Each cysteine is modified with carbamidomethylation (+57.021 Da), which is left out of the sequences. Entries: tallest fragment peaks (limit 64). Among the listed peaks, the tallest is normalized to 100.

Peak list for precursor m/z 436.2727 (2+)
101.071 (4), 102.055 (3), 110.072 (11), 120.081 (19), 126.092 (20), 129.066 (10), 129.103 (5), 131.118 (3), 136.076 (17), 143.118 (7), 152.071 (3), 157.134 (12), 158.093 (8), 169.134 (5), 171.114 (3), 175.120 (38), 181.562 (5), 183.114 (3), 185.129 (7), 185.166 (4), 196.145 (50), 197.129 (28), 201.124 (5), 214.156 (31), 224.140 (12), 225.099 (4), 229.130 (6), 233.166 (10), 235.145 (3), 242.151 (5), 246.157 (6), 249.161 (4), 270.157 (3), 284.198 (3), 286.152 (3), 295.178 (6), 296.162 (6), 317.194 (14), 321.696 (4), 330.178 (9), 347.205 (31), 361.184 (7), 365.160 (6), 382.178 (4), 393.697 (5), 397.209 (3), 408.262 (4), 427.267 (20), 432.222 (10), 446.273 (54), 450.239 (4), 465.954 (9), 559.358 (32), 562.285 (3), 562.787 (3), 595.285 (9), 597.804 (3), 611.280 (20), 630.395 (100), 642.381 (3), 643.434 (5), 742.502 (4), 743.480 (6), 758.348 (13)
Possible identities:
- QIALVTAR, probability 99%
Formula: C38H70N12O11
Calculated mass: 870.5287 Da
Mass error: +2.5 ppm
Backbone bonds with an ion: 7 of 7
Precursor neutral mass: 870.531 Da
Order not fixed by the main ion series: none
Explained peaks:
101.071 4 a1
102.055 3 ?
110.072 11 ?
120.081 19 ?
126.092 20 ?
129.066 10 ?
129.103 5 ?
131.118 3 ?
136.076 17 ?
143.118 7 ?
152.071 3 ?
157.134 12 int(IA-CO)
158.093 8 y1-NH3
169.134 5 ?
171.114 3 ?
175.120 38 y1
181.562 5 ?
183.114 3 int(VT-H2O)
185.129 7 int(IA)
185.166 4 ?
196.145 50 ?
197.129 28 ?
201.124 5 int(VT)
214.156 31 a2
224.140 12 b2-H2O
225.099 4 ?
229.130 6 y2-NH3
233.166 10 ?
235.145 3 ?
242.151 5 b2
246.157 6 y2
249.161 4 ?
270.157 3 ?
284.198 3 int(ALV)
286.152 3 ?
295.178 6 b3-H2O
296.162 6 b3-NH3
317.194 14 ?
321.696 4 ?
330.178 9 y3-NH3
347.205 31 y3
361.184 7 ?
365.160 6 ?
382.178 4 ?
393.697 5 ?
397.209 3 ?
408.262 4 b4-H2O
427.267 20 prec-H2O(2+)
432.222 10 ?
446.273 54 y4
450.239 4 ?
465.954 9 ?
559.358 32 y5
562.285 3 ?
562.787 3 ?
595.285 9 ?
597.804 3 ?
611.280 20 ?
630.395 100 y6
642.381 3 ?
643.434 5 ?
742.502 4 ?
743.480 6 y7
758.348 13 ?

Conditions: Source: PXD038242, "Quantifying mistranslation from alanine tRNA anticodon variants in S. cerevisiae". Taxonomy: Saccharomyces cerevisiae. The sample: material: cells; medium: medium lacking leucine and uracil. enzyme=trypsin. The spectra come from Orbitrap Eclipse, and fragmentation was by HCD.